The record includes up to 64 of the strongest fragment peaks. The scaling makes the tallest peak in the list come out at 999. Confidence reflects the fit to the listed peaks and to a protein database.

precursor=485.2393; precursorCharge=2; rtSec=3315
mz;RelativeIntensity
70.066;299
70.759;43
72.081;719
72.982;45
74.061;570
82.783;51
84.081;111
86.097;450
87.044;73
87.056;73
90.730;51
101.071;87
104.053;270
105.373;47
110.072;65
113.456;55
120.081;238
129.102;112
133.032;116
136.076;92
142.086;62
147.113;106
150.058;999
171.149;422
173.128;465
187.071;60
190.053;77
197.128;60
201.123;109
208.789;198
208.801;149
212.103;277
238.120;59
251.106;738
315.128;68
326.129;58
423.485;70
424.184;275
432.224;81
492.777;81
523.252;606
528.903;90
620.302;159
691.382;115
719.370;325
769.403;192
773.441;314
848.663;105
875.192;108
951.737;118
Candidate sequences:
  VPNPDPVTM - 99%
Modified residues: none | Elemental formula: C42H68N10O14S | Calculated mass: 968.4637 Da | Share of listed intensity explained: 59% | Cleavages seen: 5 of 8 | Protein: Rac GTPase-activating protein 1 (RACGAP1, Q9H0H5) | Residues: 509-517 | Protein's organism: Homo sapiens | Order not shown by the fragments: V1-P2, N3-D5
Peak labels:
150.06  y1
251.11  y2
197.13  b2
523.25  b5
620.30  b6
719.37  b7
173.13  internal VT-CO
201.12  internal VT
212.10  internal PN
424.18  internal PNPD
70.07  Imm-P
72.08  Imm-V
74.06  Imm-T
87.06  Imm-N
104.05  Imm-M

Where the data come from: Source species: Homo sapiens. Experimental condition: material: lung tumor tissue; clinical group: non-small cell lung carcinoma; extract: MHC class I immunoprecipitation (W6/32), eluted peptides. Peptides analyzed as is, no protease digest. The instrument used was orbitrap.